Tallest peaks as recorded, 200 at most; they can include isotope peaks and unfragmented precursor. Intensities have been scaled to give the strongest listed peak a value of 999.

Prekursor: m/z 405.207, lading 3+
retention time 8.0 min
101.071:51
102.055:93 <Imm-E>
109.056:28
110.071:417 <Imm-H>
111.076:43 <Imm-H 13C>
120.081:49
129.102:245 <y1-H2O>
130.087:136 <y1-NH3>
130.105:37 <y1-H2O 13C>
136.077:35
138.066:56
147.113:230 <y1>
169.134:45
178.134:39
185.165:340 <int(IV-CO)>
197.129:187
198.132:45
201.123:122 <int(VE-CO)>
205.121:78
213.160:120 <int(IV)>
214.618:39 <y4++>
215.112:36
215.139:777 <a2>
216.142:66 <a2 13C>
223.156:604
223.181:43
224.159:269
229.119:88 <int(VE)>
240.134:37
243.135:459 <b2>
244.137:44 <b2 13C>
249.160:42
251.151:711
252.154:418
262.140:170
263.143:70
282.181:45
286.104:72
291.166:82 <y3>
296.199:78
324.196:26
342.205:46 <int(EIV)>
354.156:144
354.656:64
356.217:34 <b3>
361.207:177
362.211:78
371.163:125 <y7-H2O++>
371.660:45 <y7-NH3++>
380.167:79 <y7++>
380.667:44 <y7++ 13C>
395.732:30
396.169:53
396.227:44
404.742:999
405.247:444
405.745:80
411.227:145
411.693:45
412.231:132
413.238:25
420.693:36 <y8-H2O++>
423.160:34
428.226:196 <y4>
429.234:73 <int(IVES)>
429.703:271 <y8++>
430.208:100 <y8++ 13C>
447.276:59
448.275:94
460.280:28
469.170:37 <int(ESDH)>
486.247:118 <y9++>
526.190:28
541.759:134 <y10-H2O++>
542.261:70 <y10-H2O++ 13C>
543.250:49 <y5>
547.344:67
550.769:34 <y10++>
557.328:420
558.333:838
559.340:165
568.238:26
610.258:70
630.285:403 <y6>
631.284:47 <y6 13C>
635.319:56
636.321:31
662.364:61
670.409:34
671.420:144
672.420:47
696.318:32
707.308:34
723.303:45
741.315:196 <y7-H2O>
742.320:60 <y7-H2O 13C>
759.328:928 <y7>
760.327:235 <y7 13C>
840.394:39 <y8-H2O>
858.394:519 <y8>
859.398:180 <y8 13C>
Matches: {"IEIVESDHGSK": "high, 99%"}
Calculated monoisotopic mass: 1212.5986 Da | Intensity explained: 48% | Bonds covered: 9 of 10 | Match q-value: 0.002 | Neutral mass: 1212.599 Da

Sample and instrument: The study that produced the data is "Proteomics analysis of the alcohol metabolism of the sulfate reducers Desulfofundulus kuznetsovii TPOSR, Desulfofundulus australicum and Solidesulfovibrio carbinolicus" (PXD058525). Conditions of this sample: organism: Desulfofundulus kuznetsovii; strain: TPOSR; material: cells; genotype: wild type; treatment: electron donor: lactate (control); dose: 20 mM; time: mid-exponential phase; setting: 55 °C. The proteins underwent trypsin digestion. Acquisition details: instrument Orbitrap Exploris 480, fragmentation HCD.